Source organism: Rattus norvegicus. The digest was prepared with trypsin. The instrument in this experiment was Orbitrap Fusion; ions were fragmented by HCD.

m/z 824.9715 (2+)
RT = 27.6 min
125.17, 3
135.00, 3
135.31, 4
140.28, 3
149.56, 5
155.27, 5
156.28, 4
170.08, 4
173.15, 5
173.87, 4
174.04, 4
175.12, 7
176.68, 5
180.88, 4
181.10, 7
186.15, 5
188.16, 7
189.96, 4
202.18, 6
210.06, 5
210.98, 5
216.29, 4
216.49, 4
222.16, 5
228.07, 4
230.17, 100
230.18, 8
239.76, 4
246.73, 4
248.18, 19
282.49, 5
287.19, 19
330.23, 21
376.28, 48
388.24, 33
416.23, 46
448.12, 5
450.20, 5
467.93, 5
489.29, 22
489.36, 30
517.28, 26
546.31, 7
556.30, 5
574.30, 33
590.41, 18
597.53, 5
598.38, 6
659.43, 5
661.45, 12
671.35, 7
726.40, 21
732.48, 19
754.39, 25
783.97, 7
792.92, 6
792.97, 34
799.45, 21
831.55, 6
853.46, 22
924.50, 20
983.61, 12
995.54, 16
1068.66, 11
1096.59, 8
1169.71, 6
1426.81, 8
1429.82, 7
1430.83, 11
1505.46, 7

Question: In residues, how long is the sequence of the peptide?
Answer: Residue count: 12.

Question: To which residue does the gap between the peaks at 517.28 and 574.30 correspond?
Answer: They sit 57.02 apart, and that matches glycine (G) (residue mass 57.02).

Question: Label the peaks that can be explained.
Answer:
ion	m/z
whole tag	230.17
b1	287.19
y1	376.28
a2	388.24
b2	416.23
a3	489.29
y2	489.36
b3	517.28
a4	546.31
b4-H2O	556.30
b4	574.30
y3	590.41
y4	661.45
b5	671.35
y5	732.48
b6-CH4SO	754.39
parent-CH4SO(2+)	792.97
y6	831.55
b7-CH4SO	853.46
b8-CH4SO	924.50
b9-CH4SO	995.54
y9-CH4SO	1068.66
b10-CH4SO	1096.59
y10-CH4SO	1169.71

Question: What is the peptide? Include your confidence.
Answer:
- (+229.16)-GETGPM(+15.99)VAATLK(+229.16) (99%)